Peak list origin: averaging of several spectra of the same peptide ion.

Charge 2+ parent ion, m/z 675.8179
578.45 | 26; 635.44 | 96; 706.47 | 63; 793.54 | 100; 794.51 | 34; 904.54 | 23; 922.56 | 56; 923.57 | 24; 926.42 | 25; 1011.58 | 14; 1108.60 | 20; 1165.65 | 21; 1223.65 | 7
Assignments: y9 = 793.54; y7 = 635.44; y8 = 706.47; y10 = 922.56; y9 13C = 794.51; y6 = 578.45; b12-H2O = 926.42; y10 13C = 923.57; y10-H2O = 904.54; y13 = 1165.65; y12 = 1108.60
Proposed peptides: {"QGGGEESAGGGGLFK": "99%"}
Modified residues: none
Molecular formula: C56H87N17O22
Monoisotopic mass: 1349.6212 Da
Explained intensity: 96%
Cleavages seen: 7 of 14
Order taken from the database: Q1-G2, G4-E5, G10-K15

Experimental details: Species sampled: Zea mays. How were the ions fragmented? By HCD. Low-resolution MS/MS; allow 0.5 m/z on fragment masses.